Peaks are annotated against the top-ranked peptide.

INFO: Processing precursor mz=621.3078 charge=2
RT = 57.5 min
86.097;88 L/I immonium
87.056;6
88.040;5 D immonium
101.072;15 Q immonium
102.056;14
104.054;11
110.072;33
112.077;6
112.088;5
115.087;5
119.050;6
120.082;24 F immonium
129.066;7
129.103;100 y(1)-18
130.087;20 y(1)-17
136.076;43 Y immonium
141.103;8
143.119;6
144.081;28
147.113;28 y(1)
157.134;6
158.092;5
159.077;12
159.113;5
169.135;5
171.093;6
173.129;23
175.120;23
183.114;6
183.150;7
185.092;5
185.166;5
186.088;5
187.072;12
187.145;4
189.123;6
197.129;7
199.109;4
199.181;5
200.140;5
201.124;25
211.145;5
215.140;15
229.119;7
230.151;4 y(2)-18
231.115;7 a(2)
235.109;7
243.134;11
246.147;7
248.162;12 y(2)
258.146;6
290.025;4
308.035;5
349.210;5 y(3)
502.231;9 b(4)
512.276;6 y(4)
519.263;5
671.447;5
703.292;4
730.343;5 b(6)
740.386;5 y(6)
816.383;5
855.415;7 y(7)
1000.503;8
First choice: [-17.0265]-QFKDLDYTTK
P(correct): 99%
Modifications: cyclisation to pyroglutamate on the N-terminus | Molecular formula: C57H84N12O19 | Calculated monoisotopic mass: 1240.5976 Da | Precursor error: +2.8 ppm | Backbone bonds with an ion: 6 of 9 | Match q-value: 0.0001 | Precursor neutral mass: 1240.601 Da

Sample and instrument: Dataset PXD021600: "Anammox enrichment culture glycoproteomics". Species in the dataset: Candidatus Kuenenia stuttgartensis and Candidatus Brocadia sapporoensis. Conditions of this sample: material: enrichment culture biomass. Enzyme used for proteolysis: trypsin. Mass spectrometer Q Exactive, fragmentation HCD.